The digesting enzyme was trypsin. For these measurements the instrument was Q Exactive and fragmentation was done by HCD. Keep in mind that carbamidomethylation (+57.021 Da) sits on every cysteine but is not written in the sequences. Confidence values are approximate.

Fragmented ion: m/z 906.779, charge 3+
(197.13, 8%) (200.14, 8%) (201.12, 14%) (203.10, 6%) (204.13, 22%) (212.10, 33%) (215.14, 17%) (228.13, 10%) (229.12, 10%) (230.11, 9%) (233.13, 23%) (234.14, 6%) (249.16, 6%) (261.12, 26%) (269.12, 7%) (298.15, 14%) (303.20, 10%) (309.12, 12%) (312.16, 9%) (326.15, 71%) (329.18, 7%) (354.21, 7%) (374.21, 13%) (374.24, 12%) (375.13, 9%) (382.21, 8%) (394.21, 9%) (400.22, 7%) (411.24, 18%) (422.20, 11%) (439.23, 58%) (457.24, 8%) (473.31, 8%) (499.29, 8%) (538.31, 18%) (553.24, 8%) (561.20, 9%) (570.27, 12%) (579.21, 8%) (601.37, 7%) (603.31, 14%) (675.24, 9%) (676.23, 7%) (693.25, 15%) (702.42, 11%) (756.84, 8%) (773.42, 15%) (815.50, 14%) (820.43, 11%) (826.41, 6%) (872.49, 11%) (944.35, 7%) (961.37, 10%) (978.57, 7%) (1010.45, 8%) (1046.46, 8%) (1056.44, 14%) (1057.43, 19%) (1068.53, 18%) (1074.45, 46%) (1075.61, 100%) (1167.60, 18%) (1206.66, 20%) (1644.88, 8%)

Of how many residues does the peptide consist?
Number of residues: 26.

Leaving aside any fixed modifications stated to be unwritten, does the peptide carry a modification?
Yes, modified as follows: oxidation on M4.

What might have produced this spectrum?
  SGTM[+15.9949]GENPNGIPNNLMPYITQVAVGK (99%)

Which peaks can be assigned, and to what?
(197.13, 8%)[internal IT-H2O] (200.14, 8%)[internal NL-CO] (201.12, 14%)[none] (203.10, 6%)[none] (204.13, 22%)[y2] (212.10, 33%)[internal NP] (215.14, 17%)[internal IT] (228.13, 10%)[internal NL] (229.12, 10%)[none] (230.11, 9%)[internal TQ] (233.13, 23%)[internal PY-CO] (234.14, 6%)[none] (249.16, 6%)[none] (261.12, 26%)[internal PY] (269.12, 7%)[internal PNG] (298.15, 14%)[none] (303.20, 10%)[y3] (309.12, 12%)[none] (312.16, 9%)[none] (326.15, 71%)[internal NPN] (329.18, 7%)[internal TQV] (354.21, 7%)[none] (374.21, 13%)[internal PYI] (374.24, 12%)[y4] (375.13, 9%)[b4-H2O] (382.21, 8%)[internal PNGI] (394.21, 9%)[none] (400.22, 7%)[internal TQVA] (411.24, 18%)[none] (422.20, 11%)[none] (439.23, 58%)[internal IPNN] (457.24, 8%)[none] (473.31, 8%)[y5] (499.29, 8%)[none] (538.31, 18%)[y10++] (553.24, 8%)[none] (561.20, 9%)[b6-H2O] (570.27, 12%)[internal PNNLM] (579.21, 8%)[b6] (601.37, 7%)[y6] (603.31, 14%)[internal PYITQ] (675.24, 9%)[b7-H2O] (676.23, 7%)[b7-NH3] (693.25, 15%)[b7] (702.42, 11%)[y7] (756.84, 8%)[none] (773.42, 15%)[none] (815.50, 14%)[y8] (820.43, 11%)[none] (826.41, 6%)[none] (872.49, 11%)[none] (944.35, 7%)[b10-NH3] (961.37, 10%)[b10] (978.57, 7%)[none] (1010.45, 8%)[b11-CH4SO] (1046.46, 8%)[a11] (1056.44, 14%)[b11-H2O] (1057.43, 19%)[b11-NH3] (1068.53, 18%)[none] (1074.45, 46%)[b11] (1075.61, 100%)[y10] (1167.60, 18%)[none] (1206.66, 20%)[y11] (1644.88, 8%)[y15]

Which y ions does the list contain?
y2, y3, y4, y5, y6, y7, y8, y10, y11 and y15.

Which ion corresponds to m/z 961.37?
That's b10 at m/z 961.37, in other words the first 10 residues (SGTMGENPNG), charge 1+.